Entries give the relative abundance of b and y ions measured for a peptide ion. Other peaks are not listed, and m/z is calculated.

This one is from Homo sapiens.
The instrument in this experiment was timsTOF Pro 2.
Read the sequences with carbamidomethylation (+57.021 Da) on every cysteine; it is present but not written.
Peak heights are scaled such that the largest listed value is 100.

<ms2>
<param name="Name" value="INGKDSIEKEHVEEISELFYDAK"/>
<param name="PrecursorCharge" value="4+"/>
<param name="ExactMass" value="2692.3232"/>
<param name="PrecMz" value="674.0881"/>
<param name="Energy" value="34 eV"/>
<productMz>333.177 496.240 528.278 543.279 615.310 626.320 643.309 675.854 728.394 740.376 756.393 804.897 857.436 861.439 885.435 904.955 969.476 972.467 983.476 1026.018 1085.551 1099.552 1141.047 1214.594 1238.598 1251.633 1343.637 1442.705</productMz>
<int>23 100 22 20 44 28 36 39 6 19 60 69 56 29 64 30 32 40 25 14 28 23 24 16 26 23 20 3</int>
<ann>"y3" "y4" "b5" "y9++" "b6" "b11++" "y5" "b12++" "b7" "b13++" "y6" "b14++" "b8" "b15++" "y7" "b16++" "b17++" "y8" "y16++" "b18++" "y9" "b19++" "y19++" "y10" "b21++" "b11" "y11" "y12"</ann>
</ms2>

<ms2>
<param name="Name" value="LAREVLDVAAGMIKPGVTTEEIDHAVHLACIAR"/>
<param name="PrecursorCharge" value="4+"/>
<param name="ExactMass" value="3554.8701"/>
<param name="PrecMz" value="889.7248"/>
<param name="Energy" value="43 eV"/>
<productMz>505.782 519.271 548.311 569.341 574.311 590.308 631.825 682.425 688.367 703.392 782.948 797.452 817.409 840.451 896.520 918.457 939.519 967.557 996.502 1010.556 1026.562 1038.594 1045.028 1095.616 1109.076 1147.615 1147.625 1165.618 1205.138 1226.656 1231.138 1262.642 1273.668 1339.740 1375.726 1633.812</productMz>
<int>33 11 42 27 42 34 46 18 54 31 51 29 65 4 23 50 28 27 29 20 29 32 100 27 41 27 30 25 49 25 27 14 27 27 18 48</int>
<ann>"y9++" "y4" "b11++" "b5" "y10++" "y5" "y11++" "b6" "y12++" "y6" "b15++" "b7" "y14++" "y7" "b8" "y16++" "y8" "b9" "y18++" "y9" "b20++" "b10" "y19++" "b11" "y20++" "y10" "b22++" "y21++" "b23++" "b12" "y22++" "y11" "b24++" "b13" "y12" "y14"</ann>
</ms2>

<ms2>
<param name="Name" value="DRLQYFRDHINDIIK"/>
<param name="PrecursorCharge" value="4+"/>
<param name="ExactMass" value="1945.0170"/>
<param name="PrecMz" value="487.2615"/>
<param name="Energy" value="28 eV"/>
<productMz>260.197 373.281 513.278 547.773 602.351 616.302 635.849 672.844 715.435 729.865 787.379 823.410 843.921 1094.538</productMz>
<int>32 25 49 83 36 36 100 39 38 25 66 32 42 43</int>
<ann>"y2" "y3" "b4" "b8++" "y5" "b9++" "y10++" "b10++" "y6" "b11++" "b12++" "b6" "b13++" "b8"</ann>
</ms2>

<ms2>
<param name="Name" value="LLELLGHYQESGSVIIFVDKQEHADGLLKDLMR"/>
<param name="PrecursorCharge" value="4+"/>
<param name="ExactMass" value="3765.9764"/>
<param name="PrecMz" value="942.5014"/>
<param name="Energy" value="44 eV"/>
<productMz>356.218 419.243 469.302 473.281 582.386 662.365 763.393 775.449 776.466 827.441 884.954 934.488 939.530 945.555 1000.049 1008.023 1064.565 1121.107 1121.609 1196.631 1214.157 1268.678 1283.663 1526.785 1639.869</productMz>
<int>58 59 49 62 99 90 52 62 27 15 40 50 32 71 77 72 46 44 100 43 44 7 26 34 31</int>
<ann>"b3" "y3" "b4" "y8++" "b5" "y5" "y13++" "y6" "b7" "y14++" "y15++" "y16++" "b8" "y8" "b18++" "y17++" "y18++" "y19++" "b20++" "b10" "y21++" "y11" "b11" "b14" "b15"</ann>
</ms2>

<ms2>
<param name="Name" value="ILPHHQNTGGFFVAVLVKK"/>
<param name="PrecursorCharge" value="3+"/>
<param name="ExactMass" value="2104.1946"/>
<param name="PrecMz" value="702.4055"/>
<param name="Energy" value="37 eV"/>
<productMz>275.208 374.276 378.771 487.360 499.762 528.273 586.429 598.346 601.807 657.466 675.341 690.406 726.405 756.534 760.394 809.928 822.965 840.448 891.494 903.603 940.021 941.495 998.517 1050.671 1055.538 1107.693 1202.607 1265.762 1349.675 1507.863</productMz>
<int>13 41 100 32 33 5 38 26 22 46 25 36 35 34 31 33 27 18 41 31 58 24 36 33 21 19 9 9 27 12</int>
<ann>"y2" "y3" "y7++" "y4" "b9++" "b10++" "y5" "b5" "b11++" "y6" "b12++" "y13++" "b6" "y7" "b14++" "b15++" "y15++" "b7" "y16++" "y8" "y17++" "b8" "b9" "y9" "b10" "y10" "b11" "y12" "b12" "y14"</ann>
</ms2>

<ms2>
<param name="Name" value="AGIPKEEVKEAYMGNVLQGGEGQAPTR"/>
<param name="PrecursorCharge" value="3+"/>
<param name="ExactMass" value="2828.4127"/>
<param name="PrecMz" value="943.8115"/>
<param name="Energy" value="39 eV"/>
<productMz>444.257 629.337 658.348 725.383 815.401 824.451 858.935 872.422 915.477 979.506 1000.481 1113.565 1152.626</productMz>
<int>8 50 63 100 8 68 89 93 97 69 37 57 49</int>
<ann>"y4" "y6" "b12++" "b7" "y8" "b8" "b16++" "y9" "b17++" "b18++" "y10" "y11" "b11"</ann>
</ms2>

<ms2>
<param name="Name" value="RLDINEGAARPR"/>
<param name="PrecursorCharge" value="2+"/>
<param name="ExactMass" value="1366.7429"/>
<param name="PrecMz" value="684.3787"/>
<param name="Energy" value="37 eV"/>
<productMz>385.219 612.346 627.369 741.389 756.411 983.538 1096.586 1211.649</productMz>
<int>51 17 62 100 12 56 73 12</int>
<ann>"b3" "b5" "y6" "b6" "y7" "y9" "b10" "y11"</ann>
</ms2>